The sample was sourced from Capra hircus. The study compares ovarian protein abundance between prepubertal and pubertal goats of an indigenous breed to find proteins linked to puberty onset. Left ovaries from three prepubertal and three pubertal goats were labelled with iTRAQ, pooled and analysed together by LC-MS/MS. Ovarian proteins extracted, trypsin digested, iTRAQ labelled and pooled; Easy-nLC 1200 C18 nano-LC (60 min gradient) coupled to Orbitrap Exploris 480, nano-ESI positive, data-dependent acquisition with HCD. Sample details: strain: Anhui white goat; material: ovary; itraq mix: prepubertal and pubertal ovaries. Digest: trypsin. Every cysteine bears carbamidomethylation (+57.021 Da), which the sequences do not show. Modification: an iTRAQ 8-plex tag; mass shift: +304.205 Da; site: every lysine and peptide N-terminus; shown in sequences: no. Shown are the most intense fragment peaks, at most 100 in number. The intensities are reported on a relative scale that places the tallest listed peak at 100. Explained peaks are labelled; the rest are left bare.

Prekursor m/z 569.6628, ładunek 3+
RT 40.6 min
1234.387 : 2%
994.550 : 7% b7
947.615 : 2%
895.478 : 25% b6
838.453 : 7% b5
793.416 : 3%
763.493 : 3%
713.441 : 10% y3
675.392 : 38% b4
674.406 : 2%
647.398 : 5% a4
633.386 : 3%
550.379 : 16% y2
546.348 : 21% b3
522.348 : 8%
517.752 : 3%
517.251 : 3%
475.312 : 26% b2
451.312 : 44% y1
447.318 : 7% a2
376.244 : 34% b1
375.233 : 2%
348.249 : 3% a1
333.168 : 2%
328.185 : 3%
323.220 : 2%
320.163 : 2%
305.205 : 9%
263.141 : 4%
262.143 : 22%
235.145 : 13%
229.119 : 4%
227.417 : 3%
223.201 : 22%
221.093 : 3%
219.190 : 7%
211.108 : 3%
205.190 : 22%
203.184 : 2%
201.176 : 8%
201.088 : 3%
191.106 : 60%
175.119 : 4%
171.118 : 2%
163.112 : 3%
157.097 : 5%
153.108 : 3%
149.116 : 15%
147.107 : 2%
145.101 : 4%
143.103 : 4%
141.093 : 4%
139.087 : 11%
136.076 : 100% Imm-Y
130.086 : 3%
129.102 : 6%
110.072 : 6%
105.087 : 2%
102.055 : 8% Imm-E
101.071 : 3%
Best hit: AVAEYGVYVK
Assignment confidence: 90%
Theoretical neutral mass: 1705.9864 Da; Precursor mass error: -11.6 ppm; Matched intensity: 54%; Bond coverage: 9 of 9; Peptide ends: one end was not made by the enzyme